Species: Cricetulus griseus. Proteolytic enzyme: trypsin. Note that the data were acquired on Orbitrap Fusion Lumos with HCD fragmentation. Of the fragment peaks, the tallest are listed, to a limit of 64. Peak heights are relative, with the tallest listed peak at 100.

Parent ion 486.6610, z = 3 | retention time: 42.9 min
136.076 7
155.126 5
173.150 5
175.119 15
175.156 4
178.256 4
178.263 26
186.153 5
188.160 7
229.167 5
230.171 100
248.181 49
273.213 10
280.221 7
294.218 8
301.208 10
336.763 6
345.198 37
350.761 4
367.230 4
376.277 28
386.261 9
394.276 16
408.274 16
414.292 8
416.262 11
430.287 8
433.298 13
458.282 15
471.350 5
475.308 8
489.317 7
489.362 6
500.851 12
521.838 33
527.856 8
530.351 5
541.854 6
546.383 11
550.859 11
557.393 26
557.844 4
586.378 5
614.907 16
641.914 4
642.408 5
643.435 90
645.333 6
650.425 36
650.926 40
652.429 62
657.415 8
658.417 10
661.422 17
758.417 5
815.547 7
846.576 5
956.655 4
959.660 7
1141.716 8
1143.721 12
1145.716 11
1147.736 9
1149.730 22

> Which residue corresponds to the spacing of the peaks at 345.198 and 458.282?
The interval measures 113.084 and matches leucine or isoleucine (L/I), residue mass 113.084.

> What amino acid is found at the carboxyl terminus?
K = lysine.

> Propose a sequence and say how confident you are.
1) (tmt)-DIK(tmt)PGLK(tmt) [99%]

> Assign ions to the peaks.
230.171,cleaved tag
643.435,y4
345.198,b1
376.277,y1
557.393,y6(2+)
408.274,b3(2+)
458.282,b2
500.851,y5(2+)
546.383,y3
430.287,a2
815.547,b3
489.362,y2
541.854,b6(2+)
471.350,y2-18

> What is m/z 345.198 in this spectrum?
What appears at m/z 345.198 is b1, namely the first residue (D), charge 1+.